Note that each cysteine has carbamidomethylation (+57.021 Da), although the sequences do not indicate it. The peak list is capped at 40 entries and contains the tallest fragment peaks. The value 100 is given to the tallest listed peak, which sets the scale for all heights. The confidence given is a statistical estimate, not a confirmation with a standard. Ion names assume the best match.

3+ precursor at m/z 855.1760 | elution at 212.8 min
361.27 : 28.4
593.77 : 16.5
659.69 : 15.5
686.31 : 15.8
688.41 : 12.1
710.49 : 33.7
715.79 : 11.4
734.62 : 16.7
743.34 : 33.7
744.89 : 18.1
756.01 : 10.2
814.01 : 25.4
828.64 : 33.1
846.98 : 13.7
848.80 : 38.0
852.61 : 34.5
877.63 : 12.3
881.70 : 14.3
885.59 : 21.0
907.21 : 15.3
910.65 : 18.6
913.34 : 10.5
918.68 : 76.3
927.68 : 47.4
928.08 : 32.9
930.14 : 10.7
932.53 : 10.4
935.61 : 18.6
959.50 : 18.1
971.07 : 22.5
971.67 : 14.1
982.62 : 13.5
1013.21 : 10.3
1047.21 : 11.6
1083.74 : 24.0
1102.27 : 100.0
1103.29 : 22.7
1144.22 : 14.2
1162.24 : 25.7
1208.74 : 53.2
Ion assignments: 361.27: y3, 710.49: y6, 910.65: y8, 852.61: y16(2+), 593.77: b12(2+), 743.34: b15(2+), 927.68: b19(2+), 971.07: b20(2+), 1102.27: b22(2+), 734.62: b15-H2O(2+), 918.68: b19-H2O(2+)
Rank 1: HGVVPGLVTILVGENPASISYVTLK, 0.90
Modified residues: none; Theoretical neutral mass: 2562.4421 Da; Share of listed intensity explained: 44%; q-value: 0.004; Stretches of unproven order: H1-T9, I10-V12, G13-N15, P16-A17, S18-I19, Y21-V22, T23-K25

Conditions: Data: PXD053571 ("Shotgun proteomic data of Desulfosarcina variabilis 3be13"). The sample originates from Desulfosarcina variabilis str. Montpellier. Conditions of this sample: strain: 3be13; material: cell pellet. Proteolysis: trypsin. Source instrument: Bruker Daltonics amaZon series. Fragments were measured at unit resolution, so match them within 0.5 m/z.